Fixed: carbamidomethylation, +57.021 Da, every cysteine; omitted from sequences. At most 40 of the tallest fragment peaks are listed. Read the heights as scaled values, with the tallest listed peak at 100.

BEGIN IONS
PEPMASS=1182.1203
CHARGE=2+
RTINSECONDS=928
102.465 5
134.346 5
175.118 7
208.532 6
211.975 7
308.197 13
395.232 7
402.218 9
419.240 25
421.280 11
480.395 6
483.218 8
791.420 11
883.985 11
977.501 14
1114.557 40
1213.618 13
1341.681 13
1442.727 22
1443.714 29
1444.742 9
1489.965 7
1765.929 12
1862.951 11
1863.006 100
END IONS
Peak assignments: 1863.006 (y15) | 1114.557 (y8) | 419.240 (y3) | 1442.727 (y11) | 977.501 (y7) | 1213.618 (y9) | 308.197 (PPL internal) | 1341.681 (y10) | 1765.929 (y14) | 421.280 (PPLI internal) | 791.420 (y6) | 402.218 (y3-17) | 483.218 (b6-18) | 175.118 (y1)
Call: EGAGVSPPLITQVHWCVLPFR - high, 99%
Calculated monoisotopic mass: 2362.2256 Da; Explained intensity: 74%; Cleavages seen: 10 of 20; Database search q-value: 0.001; Observed mass: 2362.226 Da; Order not shown by the fragments: E1-S6, P8-I10, C16-L18, P19-F20

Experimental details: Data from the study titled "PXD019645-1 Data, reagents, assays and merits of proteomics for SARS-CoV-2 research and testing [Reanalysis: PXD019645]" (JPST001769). Protein cleavage by trypsin. MS instrument: Orbitrap Fusion Lumos.